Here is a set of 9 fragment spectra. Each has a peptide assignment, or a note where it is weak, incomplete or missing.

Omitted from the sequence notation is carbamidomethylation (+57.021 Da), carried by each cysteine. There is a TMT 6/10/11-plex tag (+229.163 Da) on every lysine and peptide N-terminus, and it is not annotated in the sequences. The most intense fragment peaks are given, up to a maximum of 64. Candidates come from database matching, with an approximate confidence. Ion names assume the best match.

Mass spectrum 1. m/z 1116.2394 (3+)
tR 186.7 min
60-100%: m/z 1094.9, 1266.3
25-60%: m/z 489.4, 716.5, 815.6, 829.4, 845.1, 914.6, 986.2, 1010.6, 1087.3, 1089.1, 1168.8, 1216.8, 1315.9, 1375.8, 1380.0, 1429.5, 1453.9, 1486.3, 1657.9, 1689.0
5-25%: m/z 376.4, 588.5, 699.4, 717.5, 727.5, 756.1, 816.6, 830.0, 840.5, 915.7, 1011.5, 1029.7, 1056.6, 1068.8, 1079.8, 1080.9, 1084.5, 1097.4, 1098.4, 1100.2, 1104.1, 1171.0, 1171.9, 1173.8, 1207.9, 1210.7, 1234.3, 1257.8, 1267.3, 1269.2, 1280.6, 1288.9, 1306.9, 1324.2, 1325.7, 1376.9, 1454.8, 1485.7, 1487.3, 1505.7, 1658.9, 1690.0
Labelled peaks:
mz,ion
376.4,y1
489.4,y2
588.5,y3
699.4,a5 or y4-NH3
716.5,y4
717.5,y4 iso1
727.5,b5 or b12^2
756.1,b13^2
815.6,y5
816.6,y5 iso1
829.4,b14^2
840.5,b6
845.1,y13^2
914.6,y6
915.7,y6 iso1
986.2,b17^2
1010.6,b8
1029.7,b18^2
1068.8,y17^2
1087.3,b19^2
1168.8,y19^2
1173.8,y8
1210.7,b10
1216.8,b21^2
1266.3,b22^2
1288.9,y9
1306.9,b23-H2O^2 or b11-H2O
1315.9,b23^2
1375.8,y10
1376.9,y10 iso1
1380.0,b24^2
1429.5,b25^2
1453.9,b12
1454.8,b12 iso1
1485.7,b26^2
1657.9,b14
1658.9,b14 iso1
1689.0,y13
1690.0,y13 iso1
Suggested sequence: GHDSTLGLSLNEGM[Oxidation]PSESDCVVVQVLK with an M+1 precursor (98%)
Calculated monoisotopic mass: 3344.6998 Da
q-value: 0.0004
Measured neutral mass: 3345.696 Da (M+1 peak)
Residues whose order the peaks leave open: G1-L6, G7-L8, S9-L10, N11-E12, P15-E17, C20-V21

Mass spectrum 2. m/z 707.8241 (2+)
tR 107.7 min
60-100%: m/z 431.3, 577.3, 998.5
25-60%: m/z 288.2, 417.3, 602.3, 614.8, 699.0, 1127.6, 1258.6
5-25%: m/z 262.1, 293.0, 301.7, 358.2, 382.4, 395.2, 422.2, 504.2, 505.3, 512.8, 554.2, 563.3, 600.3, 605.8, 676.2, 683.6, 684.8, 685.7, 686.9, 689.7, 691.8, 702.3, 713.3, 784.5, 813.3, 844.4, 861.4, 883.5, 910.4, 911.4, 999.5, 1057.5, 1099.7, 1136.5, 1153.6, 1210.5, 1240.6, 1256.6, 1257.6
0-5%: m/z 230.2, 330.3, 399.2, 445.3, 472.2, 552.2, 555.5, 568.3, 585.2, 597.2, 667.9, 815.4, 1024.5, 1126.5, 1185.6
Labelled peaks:
mz,ion
262.1,y2
431.3,b6^2
512.8,b7^2
554.2,y4
577.3,b8^2
585.2,b3-NH3
602.3,b3
605.8,b9^2
699.0,precursor-H2O^2
813.3,y7
844.4,b6-NH3
861.4,b6
910.4,y8-H2O
1024.5,b7
1136.5,b8-NH3
1153.6,b8
1210.5,b9
Suggested sequence: TRDGSDYEGW (98%)
Calculated monoisotopic mass: 1413.6364 Da
Precursor mass error: -1.9 ppm
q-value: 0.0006
Measured neutral mass: 1413.634 Da
Residues whose order the peaks leave open: T1-D3, G4-D6

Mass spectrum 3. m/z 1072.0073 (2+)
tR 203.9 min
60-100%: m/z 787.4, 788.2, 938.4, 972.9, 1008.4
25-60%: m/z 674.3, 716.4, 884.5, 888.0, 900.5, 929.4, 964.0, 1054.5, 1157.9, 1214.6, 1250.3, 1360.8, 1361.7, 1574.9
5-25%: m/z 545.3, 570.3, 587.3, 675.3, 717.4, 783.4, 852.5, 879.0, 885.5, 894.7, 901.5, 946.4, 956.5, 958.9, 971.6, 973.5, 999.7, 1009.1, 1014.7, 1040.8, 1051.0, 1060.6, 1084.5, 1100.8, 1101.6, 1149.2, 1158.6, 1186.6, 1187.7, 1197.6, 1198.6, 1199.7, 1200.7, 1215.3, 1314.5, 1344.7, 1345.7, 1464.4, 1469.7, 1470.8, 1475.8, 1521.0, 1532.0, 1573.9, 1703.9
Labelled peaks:
mz,ion
545.3,b2
570.3,y5
674.3,b3
675.3,b3 iso1
783.4,y7
929.4,y8-NH3
938.4,b6-H2O
946.4,y8
956.5,b6
1084.5,b7
1187.7,y10
1197.6,b8
1198.6,b8 iso1
1360.8,b9
1469.7,y13
1573.9,b11
Suggested sequence: WEEPGQQLYNVEATSY (75%)
Measured neutral mass: 2142.000 Da

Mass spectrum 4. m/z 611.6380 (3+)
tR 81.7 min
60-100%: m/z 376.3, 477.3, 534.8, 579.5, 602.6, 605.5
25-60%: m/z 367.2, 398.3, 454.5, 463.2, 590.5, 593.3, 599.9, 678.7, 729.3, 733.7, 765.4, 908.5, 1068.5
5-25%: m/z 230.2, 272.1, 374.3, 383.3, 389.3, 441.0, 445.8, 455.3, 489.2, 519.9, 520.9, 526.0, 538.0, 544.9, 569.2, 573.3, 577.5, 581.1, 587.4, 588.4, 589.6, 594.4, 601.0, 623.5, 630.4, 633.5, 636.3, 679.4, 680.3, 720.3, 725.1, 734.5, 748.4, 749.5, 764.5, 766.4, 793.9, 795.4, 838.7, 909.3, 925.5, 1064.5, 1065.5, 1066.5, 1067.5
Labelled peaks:
mz,ion
367.2,b1
376.3,y1
383.3,y4^2
389.3,b5-H2O^2
398.3,b5^2
445.8,b6-H2O^2
454.5,b6^2 or y5-H2O^2
463.2,y5^2
477.3,y2
519.9,y6^2
534.8,b7^2
577.5,y7^2
587.4,y3-H2O
593.3,b3
605.5,y3
678.7,b9^2
720.3,b10-H2O^2
729.3,b10^2
733.7,y10^2
748.4,y4-NH3
765.4,y4
766.4,y4 iso1
795.4,b5
908.5,b6
909.3,b6 iso1
925.5,y5
1068.5,b7
Suggested sequence: HPESN[Deamidated]LCCQTK (98%)
Calculated monoisotopic mass: 1831.8962 Da
Precursor mass error: -2.2 ppm
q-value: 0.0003
Measured neutral mass: 1831.892 Da
Residues whose order the peaks leave open: P2-E3

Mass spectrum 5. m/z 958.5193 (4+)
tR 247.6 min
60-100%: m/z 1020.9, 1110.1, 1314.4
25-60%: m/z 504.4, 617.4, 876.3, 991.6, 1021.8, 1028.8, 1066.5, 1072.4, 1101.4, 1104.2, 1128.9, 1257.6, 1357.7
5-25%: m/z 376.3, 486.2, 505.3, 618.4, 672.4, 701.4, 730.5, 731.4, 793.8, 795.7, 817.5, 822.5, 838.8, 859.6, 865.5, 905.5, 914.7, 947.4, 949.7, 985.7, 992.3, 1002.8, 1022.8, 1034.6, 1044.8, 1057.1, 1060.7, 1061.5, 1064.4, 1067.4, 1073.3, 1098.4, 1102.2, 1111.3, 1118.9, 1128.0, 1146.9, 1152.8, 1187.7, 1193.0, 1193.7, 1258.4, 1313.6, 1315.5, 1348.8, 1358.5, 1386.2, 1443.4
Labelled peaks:
mz,ion
376.3,y1
486.2,y2-H2O
504.4,y2
505.3,y2 iso1
617.4,y3
618.4,y3 iso1
730.5,y4
731.4,y4 iso1
859.6,y5
947.4,b16^2
1002.8,b8
1020.9,b17^2
1060.7,y7
1064.4,b18^2
1128.0,b19^2
1187.7,y9-NH3
1193.0,b20^2
1257.6,b21^2
1313.6,b22^2
1357.7,b23^2
1386.2,b24^2
Suggested sequence: LTGLTSSIPEMILGHLFSQEELSGNSELIQK with an M+1 precursor (30%) or LTGLTSSIPEMILGHLFSQ[Deamidated]EELSGNSELIQK (10%) or LTGLTSSIPEMILGHLFSQEELSGN[Deamidated]SELIQK (5%)
Measured neutral mass: 3830.048 Da (M+1 peak)

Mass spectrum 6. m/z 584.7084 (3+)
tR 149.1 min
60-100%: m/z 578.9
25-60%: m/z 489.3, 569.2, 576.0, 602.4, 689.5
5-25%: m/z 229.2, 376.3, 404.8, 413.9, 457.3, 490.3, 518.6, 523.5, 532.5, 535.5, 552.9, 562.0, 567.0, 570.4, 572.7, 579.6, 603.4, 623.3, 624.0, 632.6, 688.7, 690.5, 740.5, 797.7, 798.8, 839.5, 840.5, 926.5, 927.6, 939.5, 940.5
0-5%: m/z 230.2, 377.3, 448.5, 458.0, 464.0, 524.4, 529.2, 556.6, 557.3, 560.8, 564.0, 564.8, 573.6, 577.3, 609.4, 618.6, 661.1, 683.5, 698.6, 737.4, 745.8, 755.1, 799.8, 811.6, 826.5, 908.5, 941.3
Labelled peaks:
mz,ion
376.3,y1
377.3,y1 iso1
413.9,y5^2 or y10^3
457.3,y6^2
489.3,y2
490.3,y2 iso1
523.5,b9-H2O^2
532.5,b9^2
535.5,y8^2
567.0,b10-H2O^2
576.0,b10^2
578.9,precursor-H2O^3
602.4,y3
603.4,y3 iso1
623.3,b11-H2O^2
632.6,b11^2
683.5,b5
689.5,y4
690.5,y4 iso1
740.5,b6
826.5,y5
839.5,b7
840.5,b7 iso1
908.5,b8-H2O
926.5,b8
927.6,b8 iso1
Suggested sequence: ALVGLGVSHSILK (99%)
Calculated monoisotopic mass: 1751.1075 Da
Precursor mass error: -2.3 ppm
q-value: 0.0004
Measured neutral mass: 1751.103 Da
Residues whose order the peaks leave open: A1-L5

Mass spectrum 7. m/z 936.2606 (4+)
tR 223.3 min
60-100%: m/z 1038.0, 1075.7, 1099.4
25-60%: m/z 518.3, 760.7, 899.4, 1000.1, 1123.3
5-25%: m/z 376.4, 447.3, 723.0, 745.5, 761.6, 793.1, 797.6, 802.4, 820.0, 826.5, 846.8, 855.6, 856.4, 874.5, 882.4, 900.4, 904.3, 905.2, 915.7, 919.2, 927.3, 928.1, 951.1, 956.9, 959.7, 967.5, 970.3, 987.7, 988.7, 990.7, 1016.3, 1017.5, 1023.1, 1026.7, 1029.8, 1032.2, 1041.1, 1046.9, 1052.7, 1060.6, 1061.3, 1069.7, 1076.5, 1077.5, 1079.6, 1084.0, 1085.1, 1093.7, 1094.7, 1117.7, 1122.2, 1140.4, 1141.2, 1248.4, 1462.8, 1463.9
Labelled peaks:
mz,ion
376.4,y1
447.3,y2
518.3,y3
745.5,y5
760.7,b16^3
793.1,b17^3
855.6,b13^2 or b19^3
856.4,y6-H2O
874.5,y6
899.4,b20^3
905.2,b14^2
967.5,y14^2
987.7,b6
1038.0,b24^3
1084.0,b15^2
1140.4,b16^2 or y17-H2O^2
1248.4,y19-H2O^2
1462.8,y12
1463.9,y12 iso1
Suggested sequence: LEDTLWAGLTDQHVKLPMGMTAENLAAK with an M+1 precursor (85%)
Calculated monoisotopic mass: 3740.0250 Da
Measured neutral mass: 3741.013 Da (M+1 peak)
Residues whose order the peaks leave open: L1-W6, A7-V14, M18-M20, T21-A22

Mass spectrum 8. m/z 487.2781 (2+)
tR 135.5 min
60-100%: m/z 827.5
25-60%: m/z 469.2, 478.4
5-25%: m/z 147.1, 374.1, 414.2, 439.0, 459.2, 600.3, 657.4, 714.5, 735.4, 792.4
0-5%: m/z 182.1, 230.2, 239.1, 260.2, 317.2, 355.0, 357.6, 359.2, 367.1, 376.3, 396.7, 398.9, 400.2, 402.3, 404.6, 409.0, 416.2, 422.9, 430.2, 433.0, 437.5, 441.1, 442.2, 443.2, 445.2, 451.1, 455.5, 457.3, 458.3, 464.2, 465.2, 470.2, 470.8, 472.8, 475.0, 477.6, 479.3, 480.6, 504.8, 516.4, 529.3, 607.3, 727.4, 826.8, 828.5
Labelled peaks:
mz,ion
147.1,y1
260.2,y2
317.2,y3
374.1,y4
445.2,y5
478.4,precursor-H2O^2
529.3,b3
600.3,b4
657.4,b5
714.5,b6
827.5,b7
828.5,b7 iso1
Suggested sequence: LDAAGGLQ (99%)
Calculated monoisotopic mass: 972.5443 Da
Precursor mass error: -2.7 ppm
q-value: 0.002
Measured neutral mass: 972.542 Da
Residues whose order the peaks leave open: L1-A3

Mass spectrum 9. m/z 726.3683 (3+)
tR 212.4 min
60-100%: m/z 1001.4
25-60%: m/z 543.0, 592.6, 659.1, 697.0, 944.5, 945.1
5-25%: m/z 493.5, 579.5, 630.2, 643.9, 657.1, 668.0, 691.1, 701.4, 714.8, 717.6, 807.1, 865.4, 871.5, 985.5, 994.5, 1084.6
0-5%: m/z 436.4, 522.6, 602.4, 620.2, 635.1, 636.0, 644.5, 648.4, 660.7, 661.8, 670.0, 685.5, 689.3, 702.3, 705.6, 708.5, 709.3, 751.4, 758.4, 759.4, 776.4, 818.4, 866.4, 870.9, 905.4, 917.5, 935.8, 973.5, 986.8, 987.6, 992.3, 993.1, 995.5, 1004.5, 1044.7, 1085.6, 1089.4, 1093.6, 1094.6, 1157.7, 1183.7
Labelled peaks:
mz,ion
543.0,b8^2
592.6,b9^2
657.1,b10^2
758.4,b5
865.4,y8
866.4,y8 iso1
871.5,b6
944.5,b15^2
985.5,b7
994.5,y9
995.5,y9 iso1
1001.4,b16^2
1084.6,b8
1085.6,b8 iso1
1093.6,y10
1094.6,y10 iso1
1183.7,b9
Suggested sequence: LGEDNINVVEGNEQFISA (90%)
Calculated monoisotopic mass: 2176.0851 Da
Precursor mass error: -0.9 ppm
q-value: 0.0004
Measured neutral mass: 2176.083 Da
Residues whose order the peaks leave open: L1-N5, G11-F15, S17-A18

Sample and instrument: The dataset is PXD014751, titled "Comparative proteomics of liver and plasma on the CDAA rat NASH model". The sample was sourced from Rattus norvegicus. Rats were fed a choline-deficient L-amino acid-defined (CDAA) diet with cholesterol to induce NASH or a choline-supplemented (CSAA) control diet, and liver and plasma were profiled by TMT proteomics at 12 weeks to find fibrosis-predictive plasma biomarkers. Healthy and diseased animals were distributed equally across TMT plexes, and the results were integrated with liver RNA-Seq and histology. Sample conditions: strain: Han Wistar (RjHan:WI); time: 12 weeks on diet; diet: CDAA and CSAA animals mixed in one TMT plex. Enzymatic digestion was performed using trypsin. Instrument = Orbitrap Fusion Lumos; fragmentation = CID. MS2 resolution: low (0.5 m/z tolerance).